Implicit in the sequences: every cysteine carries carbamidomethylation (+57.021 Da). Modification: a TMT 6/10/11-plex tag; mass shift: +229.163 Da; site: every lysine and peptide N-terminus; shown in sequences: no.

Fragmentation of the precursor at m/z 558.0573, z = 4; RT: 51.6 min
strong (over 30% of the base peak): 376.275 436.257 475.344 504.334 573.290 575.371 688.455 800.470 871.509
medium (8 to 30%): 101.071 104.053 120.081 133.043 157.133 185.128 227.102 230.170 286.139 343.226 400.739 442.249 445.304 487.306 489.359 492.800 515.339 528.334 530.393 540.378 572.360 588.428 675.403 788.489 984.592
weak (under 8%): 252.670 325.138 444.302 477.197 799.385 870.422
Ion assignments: imm. Q = 101.071, imm. M = 104.053, tag ion = 230.170, int. AVD = 286.139, y1 = 376.275, b2 = 442.249, y2 = 475.344, b3 = 573.290, y3 = 588.428, b5 = 799.385, b6 = 870.422
Proposed peptide: DPMPEAVDAINMQLVK [high, 90%]
Chemical formula: C92[13C]8H167N21[15N]2O29S2 | Bonds covered: 7 of 15 | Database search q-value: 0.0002 | Source protein: Uncharacterized protein (E8L03_18490, A0ABX6NJM2) | Location: 114-129 | Protein's organism: Oceanidesulfovibrio marinus | Observed mass: 2228.200 Da | Stretches of unproven order: D1-P2, P4-E5, V7-Q13
Another precursor seems to contribute: TAIGLDAILAQK, 3+, precursor 558.02. Ions: y2 = 504.334, b3 = 515.339, b4 = 572.360, y3 = 575.371, y4 = 688.455, b6 = 800.470, b7 = 871.509, b8 = 984.592

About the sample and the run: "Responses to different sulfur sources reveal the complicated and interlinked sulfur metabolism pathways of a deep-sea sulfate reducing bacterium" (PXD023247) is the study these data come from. The sample analysed here came from Oceanidesulfovibrio marinus. The sample: run type: fraction series; strain: CS1; material: cells. The digestion used trypsin. Spectra from Q Exactive Plus, fragmentation method HCD.